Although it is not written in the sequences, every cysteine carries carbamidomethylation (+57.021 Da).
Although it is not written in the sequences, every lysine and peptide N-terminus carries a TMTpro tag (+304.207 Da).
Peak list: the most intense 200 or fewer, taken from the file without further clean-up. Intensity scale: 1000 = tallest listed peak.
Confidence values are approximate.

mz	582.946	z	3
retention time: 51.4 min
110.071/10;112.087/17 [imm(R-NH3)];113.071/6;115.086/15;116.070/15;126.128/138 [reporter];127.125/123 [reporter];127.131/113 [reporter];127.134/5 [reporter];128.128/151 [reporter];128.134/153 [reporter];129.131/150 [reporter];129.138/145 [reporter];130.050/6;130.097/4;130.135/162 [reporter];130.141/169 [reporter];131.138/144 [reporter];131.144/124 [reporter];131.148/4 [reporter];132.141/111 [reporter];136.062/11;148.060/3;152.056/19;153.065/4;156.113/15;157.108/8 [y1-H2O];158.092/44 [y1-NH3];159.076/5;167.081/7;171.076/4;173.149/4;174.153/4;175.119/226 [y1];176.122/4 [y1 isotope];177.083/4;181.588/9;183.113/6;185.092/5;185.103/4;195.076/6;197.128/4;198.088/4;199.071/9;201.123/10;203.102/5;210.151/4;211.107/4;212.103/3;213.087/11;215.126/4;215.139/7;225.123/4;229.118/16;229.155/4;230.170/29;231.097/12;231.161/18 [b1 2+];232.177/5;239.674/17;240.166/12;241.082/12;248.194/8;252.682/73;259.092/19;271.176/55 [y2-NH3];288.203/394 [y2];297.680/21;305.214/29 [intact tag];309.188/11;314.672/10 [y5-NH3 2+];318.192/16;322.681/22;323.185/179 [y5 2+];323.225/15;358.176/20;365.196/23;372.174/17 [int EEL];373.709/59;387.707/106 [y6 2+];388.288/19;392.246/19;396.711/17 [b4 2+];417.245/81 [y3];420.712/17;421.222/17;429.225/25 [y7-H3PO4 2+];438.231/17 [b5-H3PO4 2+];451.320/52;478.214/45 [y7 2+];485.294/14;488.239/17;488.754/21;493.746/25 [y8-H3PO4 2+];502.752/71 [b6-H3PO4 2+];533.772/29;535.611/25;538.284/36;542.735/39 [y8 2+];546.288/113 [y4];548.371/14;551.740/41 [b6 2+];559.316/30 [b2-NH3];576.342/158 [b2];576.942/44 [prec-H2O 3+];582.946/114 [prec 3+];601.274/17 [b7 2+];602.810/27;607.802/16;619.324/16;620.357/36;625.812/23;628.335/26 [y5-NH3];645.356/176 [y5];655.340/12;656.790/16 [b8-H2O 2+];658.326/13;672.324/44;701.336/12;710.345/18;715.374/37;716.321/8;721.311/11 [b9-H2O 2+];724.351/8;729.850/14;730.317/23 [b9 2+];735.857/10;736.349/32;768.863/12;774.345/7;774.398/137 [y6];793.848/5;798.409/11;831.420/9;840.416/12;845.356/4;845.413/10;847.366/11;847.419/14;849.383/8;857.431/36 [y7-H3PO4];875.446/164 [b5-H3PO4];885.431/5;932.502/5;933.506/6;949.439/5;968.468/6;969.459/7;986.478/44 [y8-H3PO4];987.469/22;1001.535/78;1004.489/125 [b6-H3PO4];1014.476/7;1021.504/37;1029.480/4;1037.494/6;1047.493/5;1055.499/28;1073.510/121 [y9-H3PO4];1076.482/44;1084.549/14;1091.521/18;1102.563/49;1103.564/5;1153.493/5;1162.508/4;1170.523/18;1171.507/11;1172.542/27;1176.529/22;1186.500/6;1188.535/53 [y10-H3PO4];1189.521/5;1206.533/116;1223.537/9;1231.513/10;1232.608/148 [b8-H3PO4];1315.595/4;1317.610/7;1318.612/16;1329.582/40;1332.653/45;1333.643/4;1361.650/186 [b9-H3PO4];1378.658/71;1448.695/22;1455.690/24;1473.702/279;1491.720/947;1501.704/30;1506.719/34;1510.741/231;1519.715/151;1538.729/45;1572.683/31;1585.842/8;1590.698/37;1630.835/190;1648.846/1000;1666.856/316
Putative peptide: RDSET(ph)EVEELR (very high)
Modified residues: phosphorylation on T5 | Chemical formula: C62[13C]7H117N18[15N]2O30P | Bonds covered: 10 of 10 | Protein: Oxidation resistance protein 1 (Oxr1, Q4KMM3) | Protein positions: 486-496 | Protein's organism: Mus musculus | Precursor neutral mass: 1745.816 Da | Order not fixed by the main ion series: none

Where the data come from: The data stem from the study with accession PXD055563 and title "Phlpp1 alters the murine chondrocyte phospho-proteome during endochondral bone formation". Sample source (organism): Mus musculus. Sample conditions: material: chondrocytes; extract: phosphopeptide enriched (Fe-NTA); fraction: 08. Digestion was done with trypsin. MS/MS acquired on Orbitrap Fusion Lumos.